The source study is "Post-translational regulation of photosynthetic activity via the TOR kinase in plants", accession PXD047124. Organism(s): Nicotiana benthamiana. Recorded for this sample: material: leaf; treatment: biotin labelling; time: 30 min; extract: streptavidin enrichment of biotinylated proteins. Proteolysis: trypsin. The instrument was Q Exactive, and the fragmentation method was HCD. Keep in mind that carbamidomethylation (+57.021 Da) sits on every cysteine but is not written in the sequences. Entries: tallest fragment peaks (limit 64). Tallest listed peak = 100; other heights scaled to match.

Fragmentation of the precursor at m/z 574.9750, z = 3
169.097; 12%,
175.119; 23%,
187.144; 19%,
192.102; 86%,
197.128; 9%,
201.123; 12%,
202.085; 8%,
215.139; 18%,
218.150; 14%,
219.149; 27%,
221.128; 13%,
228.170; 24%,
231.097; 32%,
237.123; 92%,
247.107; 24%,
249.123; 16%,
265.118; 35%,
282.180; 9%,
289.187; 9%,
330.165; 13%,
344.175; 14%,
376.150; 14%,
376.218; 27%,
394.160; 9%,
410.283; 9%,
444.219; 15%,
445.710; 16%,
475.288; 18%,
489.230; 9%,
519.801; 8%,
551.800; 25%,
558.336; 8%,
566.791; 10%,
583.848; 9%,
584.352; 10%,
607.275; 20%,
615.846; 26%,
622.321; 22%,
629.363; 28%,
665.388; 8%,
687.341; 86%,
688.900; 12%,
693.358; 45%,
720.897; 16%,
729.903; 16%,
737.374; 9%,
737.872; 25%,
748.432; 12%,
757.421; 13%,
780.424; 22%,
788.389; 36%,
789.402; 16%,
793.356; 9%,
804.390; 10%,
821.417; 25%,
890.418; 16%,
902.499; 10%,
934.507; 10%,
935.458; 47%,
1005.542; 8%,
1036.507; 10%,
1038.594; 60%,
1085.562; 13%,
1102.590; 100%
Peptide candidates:
#1 YTEVKPALQAM[+15.9949]VSAAK - secure
PTMs: oxidation on M11
Formula: C76H127N19O24S
Calculated mass: 1721.9022 Da
Intensity explained: 59%
Cleavages seen: 14 of 15
Neutral mass: 1721.903 Da
Stretches of unproven order: A15-K16
Assignments: 169.10 -> internal PA, 201.12 -> y2-NH3, 218.15 -> y2, 228.17 -> internal VK, 231.10 -> internal TE, 237.12 -> a2, 247.11 -> b2-H2O, 265.12 -> b2, 282.18 -> internal PAL, 289.19 -> y3, 330.17 -> internal TEV, 376.15 -> b3-H2O, 376.22 -> y4, 394.16 -> b3, 475.29 -> y5, 519.80 -> y11-CH4SO²⁺, 551.80 -> y11²⁺, 583.85 -> y12-CH4SO²⁺, 584.35 -> y12-CH4SO²⁺ M+1, 615.85 -> y12²⁺, 622.32 -> y6, 629.36 -> y7-CH4SO, 665.39 -> y13²⁺, 693.36 -> y7, 720.90 -> y14-H2O²⁺, 729.90 -> y14²⁺, 748.43 -> y15-CH4SO²⁺, 757.42 -> y8-CH4SO, 780.42 -> y15²⁺, 804.39 -> y8-NH3, 821.42 -> y8, 902.50 -> b8, 934.51 -> y9, 1005.54 -> y10, 1038.59 -> y11-CH4SO, 1085.56 -> y11-NH3, 1102.59 -> y11